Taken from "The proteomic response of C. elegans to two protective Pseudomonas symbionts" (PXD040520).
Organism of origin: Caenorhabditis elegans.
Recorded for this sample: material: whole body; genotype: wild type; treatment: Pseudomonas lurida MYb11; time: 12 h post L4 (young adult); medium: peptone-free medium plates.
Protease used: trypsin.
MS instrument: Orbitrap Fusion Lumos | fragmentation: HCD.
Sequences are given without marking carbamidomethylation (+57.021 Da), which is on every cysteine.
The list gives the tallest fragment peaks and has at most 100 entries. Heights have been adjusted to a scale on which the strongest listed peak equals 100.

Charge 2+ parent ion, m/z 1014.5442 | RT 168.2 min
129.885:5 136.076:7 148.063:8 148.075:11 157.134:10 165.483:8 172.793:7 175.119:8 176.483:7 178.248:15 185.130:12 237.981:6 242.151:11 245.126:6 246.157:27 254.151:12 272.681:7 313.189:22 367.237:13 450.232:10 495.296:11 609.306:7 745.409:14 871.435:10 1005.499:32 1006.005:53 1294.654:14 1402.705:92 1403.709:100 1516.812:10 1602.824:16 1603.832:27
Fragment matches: 175.119 -> y1 | 246.157 -> y2 | 609.306 -> y5 | 871.435 -> y7 | 1402.705 -> y12 | 1602.824 -> y14 | 185.130 -> b2 | 313.189 -> b3 | 495.296 -> b5-H2O | 157.134 -> a2 | 136.076 -> imm. Y | 1403.709 -> y12 isotope | 1603.832 -> y14 isotope
Best candidate: ALQISLPSSFIYVFTDAR (confidence 90%)
Modified residues: none
Molecular formula: C95H146N22O27
Calculated mass: 2027.0728 Da
Share of listed intensity explained: 58%
Cleavages seen: 8 of 17
Protein match: Hemicentin (him-4, G5EG33)
Residues: 124-141
Protein's organism: Caenorhabditis elegans